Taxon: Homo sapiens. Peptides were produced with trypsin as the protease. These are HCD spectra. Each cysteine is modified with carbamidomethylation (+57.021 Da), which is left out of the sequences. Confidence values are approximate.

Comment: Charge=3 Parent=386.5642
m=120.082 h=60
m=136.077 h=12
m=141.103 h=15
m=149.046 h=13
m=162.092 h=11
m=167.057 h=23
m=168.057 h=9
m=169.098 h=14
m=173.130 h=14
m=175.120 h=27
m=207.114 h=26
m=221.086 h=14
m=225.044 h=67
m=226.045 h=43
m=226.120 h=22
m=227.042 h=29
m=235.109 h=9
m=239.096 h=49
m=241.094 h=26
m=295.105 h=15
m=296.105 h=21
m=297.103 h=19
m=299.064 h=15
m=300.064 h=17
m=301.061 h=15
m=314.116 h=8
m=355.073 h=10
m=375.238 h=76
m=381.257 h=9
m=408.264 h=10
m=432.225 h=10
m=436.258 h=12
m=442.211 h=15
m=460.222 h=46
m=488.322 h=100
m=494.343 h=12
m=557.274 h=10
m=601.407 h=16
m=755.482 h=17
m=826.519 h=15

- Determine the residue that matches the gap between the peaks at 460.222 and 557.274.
  The spacing comes out at 97.052. That corresponds to proline (P), residue mass 97.053.

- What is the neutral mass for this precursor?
  With 1.00728 as the proton mass, (m/z − 1.00728) × 3 = 1156.671 Da.

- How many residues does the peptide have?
  Residues: 11.

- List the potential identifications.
  FSPAGPILSIR - very high, 99%

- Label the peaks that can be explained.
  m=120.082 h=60 imm(F)
m=136.077 h=12 unknown
m=141.103 h=15 int. PA-28
m=149.046 h=13 unknown
m=162.092 h=11 unknown
m=167.057 h=23 unknown
m=168.057 h=9 unknown
m=169.098 h=14 int. PA
m=173.130 h=14 unknown
m=175.120 h=27 y1
m=207.114 h=26 a2
m=221.086 h=14 unknown
m=225.044 h=67 unknown
m=226.045 h=43 unknown
m=226.120 h=22 int. PAG
m=227.042 h=29 unknown
m=235.109 h=9 b2
m=239.096 h=49 unknown
m=241.094 h=26 unknown
m=295.105 h=15 unknown
m=296.105 h=21 unknown
m=297.103 h=19 unknown
m=299.064 h=15 unknown
m=300.064 h=17 unknown
m=301.061 h=15 unknown
m=314.116 h=8 unknown
m=355.073 h=10 unknown
m=375.238 h=76 y3
m=381.257 h=9 unknown
m=408.264 h=10 unknown
m=432.225 h=10 a5
m=436.258 h=12 int. PAGPI
m=442.211 h=15 b5-18
m=460.222 h=46 b5
m=488.322 h=100 y4
m=494.343 h=12 unknown
m=557.274 h=10 b6
m=601.407 h=16 y5
m=755.482 h=17 y7
m=826.519 h=15 y8

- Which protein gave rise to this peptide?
  Polyadenylate-binding protein 1 (PABPC1, P11940), residues 31 to 41; number of other genes with the same peptide: 3.